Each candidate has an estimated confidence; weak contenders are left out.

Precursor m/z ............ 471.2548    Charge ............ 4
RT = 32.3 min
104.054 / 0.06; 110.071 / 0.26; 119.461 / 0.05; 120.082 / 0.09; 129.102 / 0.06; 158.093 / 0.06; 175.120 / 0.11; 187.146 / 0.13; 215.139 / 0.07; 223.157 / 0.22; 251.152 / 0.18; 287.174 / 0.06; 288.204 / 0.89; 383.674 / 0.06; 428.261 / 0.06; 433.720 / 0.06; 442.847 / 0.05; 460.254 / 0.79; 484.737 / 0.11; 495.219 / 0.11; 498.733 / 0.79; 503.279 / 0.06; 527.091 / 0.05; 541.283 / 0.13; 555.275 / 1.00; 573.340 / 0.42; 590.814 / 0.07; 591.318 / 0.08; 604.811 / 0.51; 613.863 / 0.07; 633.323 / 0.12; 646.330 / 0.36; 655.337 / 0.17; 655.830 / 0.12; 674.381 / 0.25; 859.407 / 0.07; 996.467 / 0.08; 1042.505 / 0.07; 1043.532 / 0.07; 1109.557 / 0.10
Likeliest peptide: HIEDDRVMLVTLGDLR
Reliability: 99%
Calculated mass: 1880.9778 Da | Matched intensity: 83% | Backbone bonds with an ion: 10 of 15 | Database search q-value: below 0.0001
Peaks accounted for: 555.275 = b9^2, 288.204 = y2, 460.254 = y4, 498.733 = b8^2, 604.811 = b10^2, 573.340 = y5, 646.330 = b11-18^2, 110.071 = immonium H, 674.381 = y6, 223.157 = a2, 251.152 = b2, 655.337 = b11^2, 187.146 = int TL-28, 175.120 = y1, 495.219 = b4, 1109.557 = b9, 996.467 = b8, 215.139 = int TL, 158.093 = y1-17, 287.174 = y5^2, 383.674 = b6^2, 104.054 = immonium M

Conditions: The sample was obtained from Desulfofundulus sp. TPOSR. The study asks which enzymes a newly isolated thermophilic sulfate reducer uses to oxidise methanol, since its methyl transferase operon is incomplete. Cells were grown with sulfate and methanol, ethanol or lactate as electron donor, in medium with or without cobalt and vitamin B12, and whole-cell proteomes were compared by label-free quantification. The sample: strain: TPOSR (DSM 110707); genome: GCF_011393055.1; material: cells; treatment: lactate (20 mM) as electron donor; time: mid-exponential phase. The digestion used trypsin. Data were collected with HCD fragmentation on Orbitrap Exploris 480.